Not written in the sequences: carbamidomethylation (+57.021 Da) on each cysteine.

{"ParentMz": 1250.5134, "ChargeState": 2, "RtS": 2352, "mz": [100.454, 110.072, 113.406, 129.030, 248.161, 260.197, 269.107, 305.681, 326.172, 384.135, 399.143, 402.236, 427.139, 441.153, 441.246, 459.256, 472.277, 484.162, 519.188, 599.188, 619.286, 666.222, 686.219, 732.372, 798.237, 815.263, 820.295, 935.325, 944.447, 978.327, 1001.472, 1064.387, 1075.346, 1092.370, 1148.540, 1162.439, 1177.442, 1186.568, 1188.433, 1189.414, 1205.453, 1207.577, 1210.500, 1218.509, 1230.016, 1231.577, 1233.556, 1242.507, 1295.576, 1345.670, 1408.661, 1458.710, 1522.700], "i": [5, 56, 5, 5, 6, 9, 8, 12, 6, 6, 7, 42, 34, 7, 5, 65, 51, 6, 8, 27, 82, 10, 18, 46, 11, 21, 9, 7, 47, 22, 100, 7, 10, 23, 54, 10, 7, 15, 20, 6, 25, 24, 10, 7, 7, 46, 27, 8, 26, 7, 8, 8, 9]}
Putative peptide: (+43.01)-DMHGDSEYNIM(+15.99)FGPDICGPGTK
Conf.: 0.75
Competing matches: none
Ion assignments:
  110.072 imm. H
  248.161 y2
  269.107 MH internal
  326.172 PDI internal
  399.143 a3
  402.236 y4
  427.139 b3
  441.153 MHGD internal
  441.246 y5-H2O
  459.256 y5
  484.162 b4
  599.188 b5
  619.286 y6
  686.219 b6
  732.372 y7
  815.263 b7
  944.447 y9
  978.327 b8
  1001.472 y10
  1075.346 b9-NH3
  1092.370 b9
  1148.540 y11
  1188.433 b10-NH3
  1205.453 b10
  1218.509 precursor-CH4SO^2
  1231.577 y12-CH4SO
  1295.576 y12
  1408.661 y13
  1458.710 y14-CH4SO
  1522.700 y14

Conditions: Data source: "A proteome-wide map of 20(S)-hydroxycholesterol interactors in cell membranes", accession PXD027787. Sample source (organism): Mus musculus. Sample conditions: strain: NIH3T3; material: cell lysate; extract: biotinylated 20(S)-hydroxycholesterol probe pulldown. Digestion enzyme: trypsin. Precursors were fragmented using HCD.